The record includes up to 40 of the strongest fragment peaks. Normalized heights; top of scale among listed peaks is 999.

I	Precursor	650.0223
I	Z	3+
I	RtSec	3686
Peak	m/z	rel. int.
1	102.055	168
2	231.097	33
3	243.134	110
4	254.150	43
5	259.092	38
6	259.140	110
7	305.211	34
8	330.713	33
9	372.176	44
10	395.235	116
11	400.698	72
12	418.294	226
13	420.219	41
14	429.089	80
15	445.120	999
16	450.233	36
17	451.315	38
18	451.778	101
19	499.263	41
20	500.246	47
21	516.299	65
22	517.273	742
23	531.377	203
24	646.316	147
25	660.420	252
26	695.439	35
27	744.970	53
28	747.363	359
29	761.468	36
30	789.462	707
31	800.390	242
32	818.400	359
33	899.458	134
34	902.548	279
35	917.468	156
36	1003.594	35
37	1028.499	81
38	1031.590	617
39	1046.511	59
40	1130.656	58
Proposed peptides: {"[iTRAQ8plex]-LLEELEVATEPTGSR": "99%"}
Mods: an iTRAQ 8-plex tag on the N-terminus; Matched intensity: 78%; Backbone bonds with an ion: 11 of 14; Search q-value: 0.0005; Protein: Immunoglobulin-binding protein 1 (Igbp1, O08836); Location: 23-37; Neutral mass: 1947.045 Da
Peak identities: 102.055 Imm-E, 231.097 int TE, 243.134 int LE, 259.092 int EE, 259.140 y5^2, 305.211 tag ion, 372.176 int LEE, 400.698 y8-18^2, 418.294 b1, 420.219 y4, 450.233 y9-18^2, 499.263 y5-18, 500.246 y5-17, 517.273 y5, 531.377 b2, 646.316 y6, 660.420 b3, 747.363 y7, 761.468 a4, 789.462 b4, 800.390 y8-18, 818.400 y8, 899.458 y9-18, 902.548 b5, 917.468 y9, 1003.594 a6, 1028.499 y10-18, 1031.590 b6, 1046.511 y10, 1130.656 b7

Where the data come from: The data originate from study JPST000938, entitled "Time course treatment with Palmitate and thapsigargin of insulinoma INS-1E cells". The sample originates from Rattus rattus. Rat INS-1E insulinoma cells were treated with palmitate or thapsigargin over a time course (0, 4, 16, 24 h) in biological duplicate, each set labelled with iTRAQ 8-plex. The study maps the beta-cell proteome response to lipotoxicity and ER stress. Sample conditions: material: INS-1E insulinoma cells; strain: INS-1E. Protein cleavage by trypsin. The mass spectrometer used was LTQ Orbitrap Velos, with HCD as the fragmentation method.